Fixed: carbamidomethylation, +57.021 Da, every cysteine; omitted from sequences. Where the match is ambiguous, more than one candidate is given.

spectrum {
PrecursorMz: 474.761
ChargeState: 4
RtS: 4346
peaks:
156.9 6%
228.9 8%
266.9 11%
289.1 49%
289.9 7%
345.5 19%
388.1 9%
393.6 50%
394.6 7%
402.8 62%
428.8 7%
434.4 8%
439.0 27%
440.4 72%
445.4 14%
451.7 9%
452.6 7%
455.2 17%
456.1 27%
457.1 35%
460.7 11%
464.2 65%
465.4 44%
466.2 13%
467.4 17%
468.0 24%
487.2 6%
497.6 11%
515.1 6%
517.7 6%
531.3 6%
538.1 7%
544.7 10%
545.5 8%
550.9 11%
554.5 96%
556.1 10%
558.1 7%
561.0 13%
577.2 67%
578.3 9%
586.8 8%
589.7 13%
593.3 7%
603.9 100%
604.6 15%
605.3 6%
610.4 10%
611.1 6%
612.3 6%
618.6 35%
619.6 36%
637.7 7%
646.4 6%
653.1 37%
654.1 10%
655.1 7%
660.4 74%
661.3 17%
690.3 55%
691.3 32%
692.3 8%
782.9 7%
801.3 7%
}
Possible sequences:
1. VEADLAGHGQEVLIGLFK (confidence 0.90)
Mods: none; Bonds covered: 6 of 17; Order not shown by the fragments: V1-E2, A3-L5, A6-E11, G15-K18
Ion assignments: 464.2 (y4+); 577.2 (y5+ +I); 289.1 (y5++); 690.3 (y6+ +L); 457.1 (y13+++); 228.9 (b2+ +VE); 554.5 (b11++); 603.9 (b12++ +V); 660.4 (b13++ +L); 578.3 (y5+ 13C); 691.3 (y6+ 13C)

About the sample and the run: The peptides result from digestion with trypsin. Fragmented using CID. Fragments were measured at unit resolution, so match them within 0.5 m/z.